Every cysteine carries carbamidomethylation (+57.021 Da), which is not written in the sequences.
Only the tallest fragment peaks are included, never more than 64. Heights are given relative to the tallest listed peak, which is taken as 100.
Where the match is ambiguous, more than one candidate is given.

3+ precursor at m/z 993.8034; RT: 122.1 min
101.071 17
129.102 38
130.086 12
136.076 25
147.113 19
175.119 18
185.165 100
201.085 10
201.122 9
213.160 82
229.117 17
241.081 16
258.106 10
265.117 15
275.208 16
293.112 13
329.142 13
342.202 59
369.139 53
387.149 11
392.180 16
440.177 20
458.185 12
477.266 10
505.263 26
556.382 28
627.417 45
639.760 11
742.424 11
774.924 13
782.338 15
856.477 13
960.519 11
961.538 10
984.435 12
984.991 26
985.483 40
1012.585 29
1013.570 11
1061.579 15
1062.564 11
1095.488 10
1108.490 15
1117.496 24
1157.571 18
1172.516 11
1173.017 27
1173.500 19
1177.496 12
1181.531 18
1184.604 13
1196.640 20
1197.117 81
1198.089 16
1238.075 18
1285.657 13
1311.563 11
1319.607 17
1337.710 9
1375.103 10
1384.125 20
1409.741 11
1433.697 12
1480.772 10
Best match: IVEYLQSYDEITAMTGDGVNDAPALKK, carrying a calcium ion in place of two protons (+37.947 Da) at an undetermined site
P(correct): 0.90
Protein's organism: Mus musculus
Matched peaks:
- a2+, 185.165
- b2+, 213.160
- b3+, 342.202
- y6+, 627.417
- y1-H2O+, 129.102
- y10+, 1012.585
- y5+, 556.382
- y22-NH3++, 1173.017
- b4+, 505.263
- imm Y, 136.076
- y21++, 1117.496
- y25++, 1384.125
- y1+, 147.113
- y23++, 1238.075
- y22++, 1181.531
- int(VE), 229.117
- imm Q, 101.071
- y24++, 1319.607
- y2+, 275.208
- int(VEY), 392.180
- int(EY-CO), 265.117
- y21-H2O++, 1108.490
- y8+, 856.477
- int(EY), 293.112
- y13+, 1285.657
- y1-NH3+, 130.086
- y22-H2O++, 1172.516
- y25-H2O++, 1375.103
- int(VE-CO), 201.122

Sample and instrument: The biological source of the sample is Mus musculus. The sample: genotype: wild type; material: skeletal muscle; extract: integral membrane fraction (carbonate-extracted); time: adult. The protein sample was treated with trypsin for digestion.